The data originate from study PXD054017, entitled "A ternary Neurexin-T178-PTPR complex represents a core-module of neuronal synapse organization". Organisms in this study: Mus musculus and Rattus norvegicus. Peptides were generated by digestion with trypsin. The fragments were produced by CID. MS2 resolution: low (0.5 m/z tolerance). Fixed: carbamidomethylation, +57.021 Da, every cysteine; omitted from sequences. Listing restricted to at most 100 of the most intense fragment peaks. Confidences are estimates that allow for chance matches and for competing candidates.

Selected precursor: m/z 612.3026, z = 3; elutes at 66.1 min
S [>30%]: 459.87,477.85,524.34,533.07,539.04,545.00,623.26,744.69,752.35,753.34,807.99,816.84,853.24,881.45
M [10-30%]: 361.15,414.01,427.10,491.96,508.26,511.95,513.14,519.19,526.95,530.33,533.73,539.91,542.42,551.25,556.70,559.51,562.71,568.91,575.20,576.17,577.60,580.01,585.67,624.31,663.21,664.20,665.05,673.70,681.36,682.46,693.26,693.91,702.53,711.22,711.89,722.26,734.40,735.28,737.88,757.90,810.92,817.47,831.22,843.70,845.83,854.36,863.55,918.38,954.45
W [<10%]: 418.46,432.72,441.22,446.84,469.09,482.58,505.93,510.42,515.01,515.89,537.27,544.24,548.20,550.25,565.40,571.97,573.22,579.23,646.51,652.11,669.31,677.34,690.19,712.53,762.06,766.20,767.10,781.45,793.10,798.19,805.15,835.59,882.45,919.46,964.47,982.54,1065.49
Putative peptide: IATQGPLAETTEDFWR
Confidence: secure
Elemental formula: C82H123N21O27 | Calculated mass: 1833.8897 Da | Mass error: -2.0 ppm | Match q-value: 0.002 | Measured neutral mass: 1833.886 Da | Order taken from the database: I1-Q4, G5-L7, A8-E9, T11-E12, W15-R16
Annotated peaks: 361.15 (y2); 441.22 (b9++); 477.85 (y7++); 491.96 (b10++); 508.26 (y3); 542.42 (b11++ or y8++); 550.25 (b6-H2O); 551.25 (b6-NH3); 623.26 (y4); 624.31 (y4 iso1); 681.36 (b7); 711.22 (y12++); 737.88 (b14++); 752.35 (y5 or b8); 853.24 (y6); 854.36 (y6 iso1); 881.45 (b9); 882.45 (b9 iso1); 954.45 (y7); 964.47 (b10-H2O); 982.54 (b10)